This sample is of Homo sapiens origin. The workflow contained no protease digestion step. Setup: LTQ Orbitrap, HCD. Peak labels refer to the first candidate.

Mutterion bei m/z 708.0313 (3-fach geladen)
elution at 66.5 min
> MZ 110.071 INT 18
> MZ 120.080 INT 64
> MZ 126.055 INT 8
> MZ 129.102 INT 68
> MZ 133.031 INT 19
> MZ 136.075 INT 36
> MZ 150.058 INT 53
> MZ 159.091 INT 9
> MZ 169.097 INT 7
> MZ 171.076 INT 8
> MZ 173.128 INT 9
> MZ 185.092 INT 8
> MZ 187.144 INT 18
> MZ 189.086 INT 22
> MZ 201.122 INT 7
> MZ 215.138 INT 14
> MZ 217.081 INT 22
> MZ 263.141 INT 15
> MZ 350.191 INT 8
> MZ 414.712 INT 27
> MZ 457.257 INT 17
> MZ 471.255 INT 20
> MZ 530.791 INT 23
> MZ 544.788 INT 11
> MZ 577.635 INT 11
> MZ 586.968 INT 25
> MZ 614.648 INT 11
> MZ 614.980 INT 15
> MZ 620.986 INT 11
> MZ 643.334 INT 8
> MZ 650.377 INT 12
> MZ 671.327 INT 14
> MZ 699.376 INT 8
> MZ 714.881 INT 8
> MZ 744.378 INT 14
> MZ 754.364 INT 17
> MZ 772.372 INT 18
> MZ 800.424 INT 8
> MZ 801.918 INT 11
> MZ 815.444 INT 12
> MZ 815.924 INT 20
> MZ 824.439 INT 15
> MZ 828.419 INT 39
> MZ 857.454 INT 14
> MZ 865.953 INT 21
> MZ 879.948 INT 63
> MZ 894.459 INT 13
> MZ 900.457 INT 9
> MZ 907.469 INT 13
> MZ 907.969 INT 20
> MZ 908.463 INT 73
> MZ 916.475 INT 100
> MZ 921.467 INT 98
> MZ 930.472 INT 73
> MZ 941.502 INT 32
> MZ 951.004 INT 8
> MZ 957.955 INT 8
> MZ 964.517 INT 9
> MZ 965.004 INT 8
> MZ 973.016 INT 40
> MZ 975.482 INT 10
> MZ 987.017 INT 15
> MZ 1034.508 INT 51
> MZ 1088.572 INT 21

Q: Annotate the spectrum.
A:
  150.058 y1
  263.141 y2
  1034.508 y9
  699.376 b6
  350.191 b6++
  828.419 b7
  414.712 b7++
  941.502 b8
  471.255 b8++
  1088.572 b9
  544.788 b9++
  714.881 b12++
  815.924 b14++
  879.948 b15++
  930.472 b16++
  987.017 b17++
  921.467 b16-H2O++
  800.424 a7
  185.092 internal PS
  187.144 internal TI-CO
  215.138 internal TI
  671.327 internal PSRMAQ
  120.080 F immonium

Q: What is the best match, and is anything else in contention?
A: (ac)-SGKDRIEIFPSRMAQTIM
Confidence in the match: 0.99

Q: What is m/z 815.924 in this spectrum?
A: m/z 815.924 is due to b14++, that is, the first 14 residues (SGKDRIEIFPSRMA), charge 2+.

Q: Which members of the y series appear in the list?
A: y1, y2 and y9.